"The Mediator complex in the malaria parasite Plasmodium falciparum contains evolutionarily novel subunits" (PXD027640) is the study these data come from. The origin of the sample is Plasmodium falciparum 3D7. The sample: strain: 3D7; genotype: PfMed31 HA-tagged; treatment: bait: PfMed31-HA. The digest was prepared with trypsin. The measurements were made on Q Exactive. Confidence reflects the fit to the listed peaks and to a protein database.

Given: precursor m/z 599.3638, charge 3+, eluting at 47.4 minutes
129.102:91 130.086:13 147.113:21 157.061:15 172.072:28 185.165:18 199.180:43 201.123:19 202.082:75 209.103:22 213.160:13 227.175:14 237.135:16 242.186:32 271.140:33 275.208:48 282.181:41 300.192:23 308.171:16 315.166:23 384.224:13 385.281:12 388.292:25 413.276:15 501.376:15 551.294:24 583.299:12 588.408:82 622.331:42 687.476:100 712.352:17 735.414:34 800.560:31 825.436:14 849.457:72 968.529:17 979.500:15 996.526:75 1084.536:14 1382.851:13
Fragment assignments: y6 = 687.476 | y1-18 = 129.102 | y5 = 588.408 | b2 = 202.082 | b9 = 996.526 | b8 = 849.457 | y2 = 275.208 | int LL-28 = 199.180 | b6 = 622.331 | int LVS-18 = 282.181 | b7 = 735.414 | int LK = 242.186 | y7 = 800.560 | y3 = 388.292 | b5 = 551.294 | b3 = 315.166 | int LVS = 300.192 | int HA = 209.103 | y1 = 147.113 | int SL = 201.123 | int IV-28 = 185.165 | a9 = 968.529 | int VH = 237.135 | int VHA = 308.171 | y4 = 501.376 | int LVSL = 413.276 | b9-17 = 979.500 | int LL = 227.175 | y12 = 1382.851 | y1-17 = 130.086 | int IV = 213.160
Assignment: SNIVHAINFLVSLLKK
Confidence: firm, 99%
Other candidates: n/a
Theoretical neutral mass: 1795.0720 Da
Precursor mass error: -1.3 ppm
Bonds covered: 14 of 15
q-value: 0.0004
Species: Plasmodium falciparum
Precursor neutral mass: 1795.070 Da
Residues the ladder does not order: S1-N2